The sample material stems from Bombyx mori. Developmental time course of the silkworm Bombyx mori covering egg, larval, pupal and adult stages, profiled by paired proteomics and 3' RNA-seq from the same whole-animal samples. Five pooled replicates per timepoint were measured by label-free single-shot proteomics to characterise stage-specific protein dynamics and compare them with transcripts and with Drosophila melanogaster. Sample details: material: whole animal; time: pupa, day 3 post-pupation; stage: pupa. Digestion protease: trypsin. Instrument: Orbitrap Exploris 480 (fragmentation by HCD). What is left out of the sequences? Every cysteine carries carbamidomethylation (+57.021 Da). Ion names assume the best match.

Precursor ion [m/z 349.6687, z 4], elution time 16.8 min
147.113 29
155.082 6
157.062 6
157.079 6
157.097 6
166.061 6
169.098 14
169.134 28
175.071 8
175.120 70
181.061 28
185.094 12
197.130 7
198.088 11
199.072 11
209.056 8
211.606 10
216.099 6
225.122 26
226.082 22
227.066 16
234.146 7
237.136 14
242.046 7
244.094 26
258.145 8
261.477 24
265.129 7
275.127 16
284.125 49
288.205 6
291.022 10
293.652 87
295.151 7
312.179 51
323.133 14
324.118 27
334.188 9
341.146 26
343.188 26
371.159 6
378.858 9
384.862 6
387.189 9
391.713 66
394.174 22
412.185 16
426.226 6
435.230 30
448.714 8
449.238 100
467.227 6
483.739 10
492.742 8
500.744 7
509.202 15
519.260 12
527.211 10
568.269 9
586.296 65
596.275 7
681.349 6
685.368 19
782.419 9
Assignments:
175.120	y1+ +R
312.179	y2+ +H
449.238	y3+ +H
225.122	y3++
586.296	y4+ +H
293.652	y4++
685.368	y5+ +V
343.188	y5++
782.419	y6+ +P
391.713	y6++
261.477	y6+++
435.230	y7++ +S
492.742	y8++ +D
384.862	y10+++ +PA
244.094	b2+ +QD
341.146	b3+ +P
412.185	b4+ +A
527.211	b5+ +D
295.151	y2-NH3+
426.226	y7-H2O++
483.739	y8-H2O++
519.260	y9-H2O++
568.269	y10-NH3++
226.082	b2-H2O+
227.066	b2-NH3+
323.133	b3-H2O+
324.118	b3-NH3+
394.174	b4-H2O+
509.202	b5-H2O+
216.099	a2+
157.097	internal SP-CO
169.098	internal PA
169.134	internal PV-CO
185.094	internal SP
197.130	internal PV
237.136	internal VH
275.127	internal HH
284.125	internal DPA
334.188	internal PVH
371.159	internal PADS
Ranking:
1. QDPADSPVHHHR, firm
Modifications: none
Molecular formula: C58H86N22O19
Monoisotopic mass: 1394.6440 Da
Error: +1.2 ppm
Share of listed intensity explained: 82%
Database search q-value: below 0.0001
Measured neutral mass: 1394.646 Da
Stretches of unproven order: Q1-D2